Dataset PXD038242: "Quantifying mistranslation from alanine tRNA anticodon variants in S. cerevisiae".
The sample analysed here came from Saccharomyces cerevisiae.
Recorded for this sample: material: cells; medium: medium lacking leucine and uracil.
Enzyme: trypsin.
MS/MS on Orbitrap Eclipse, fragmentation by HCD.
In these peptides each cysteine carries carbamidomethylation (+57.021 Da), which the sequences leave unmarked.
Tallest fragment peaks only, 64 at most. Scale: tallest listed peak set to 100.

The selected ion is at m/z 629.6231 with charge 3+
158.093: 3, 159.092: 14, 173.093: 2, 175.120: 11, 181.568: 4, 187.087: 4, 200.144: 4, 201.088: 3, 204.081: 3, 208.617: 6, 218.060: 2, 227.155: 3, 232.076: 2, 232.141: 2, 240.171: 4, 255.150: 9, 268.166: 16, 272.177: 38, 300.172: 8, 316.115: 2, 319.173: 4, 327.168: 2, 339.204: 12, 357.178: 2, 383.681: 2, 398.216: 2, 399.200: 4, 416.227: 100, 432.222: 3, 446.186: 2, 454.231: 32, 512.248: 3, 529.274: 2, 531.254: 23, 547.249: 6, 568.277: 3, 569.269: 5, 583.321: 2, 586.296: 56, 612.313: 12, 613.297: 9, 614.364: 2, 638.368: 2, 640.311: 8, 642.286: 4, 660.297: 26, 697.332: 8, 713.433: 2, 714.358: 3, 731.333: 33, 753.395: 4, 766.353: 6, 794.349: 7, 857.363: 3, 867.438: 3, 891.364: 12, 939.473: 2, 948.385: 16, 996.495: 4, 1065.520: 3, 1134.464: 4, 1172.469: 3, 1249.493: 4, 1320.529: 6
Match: WIPK[Acetyl]ADWGCAEDPSGR
Conf.: near certain
Formula: C83H119N23O26S | Monoisotopic mass: 1885.8417 Da | Share of listed intensity explained: 74% | Backbone bonds with an ion: 13 of 15
Annotated peaks:
ion	m/z
y1	175.120
y2	232.141
y3	319.173
y4	416.227
y4(2+)	208.617
y5	531.254
y6	660.297
y7	731.333
y8	891.364
y8(2+)	446.186
y9	948.385
y10	1134.464
y11	1249.493
y12	1320.529
y14(2+)	794.349
b2	300.172
b5	638.368
b6	753.395
b7	939.473
b8	996.495
y1-NH3	158.093
y4-H2O	398.216
y4-NH3	399.200
y6-H2O	642.286
a2	272.177
internal AE-CO	173.093
internal AE	201.088
internal CA-CO	204.081
internal GC	218.060
internal CA	232.076
internal PK[Acetyl]-CO	240.171
internal PK[Acetyl]	268.166
internal AED	316.115
internal PK[Acetyl]A	339.204
internal K[Acetyl]AD	357.178
internal PK[Acetyl]AD	454.231
internal PK[Acetyl]ADW	640.311
internal PK[Acetyl]ADWG	697.332
imm(W)	159.092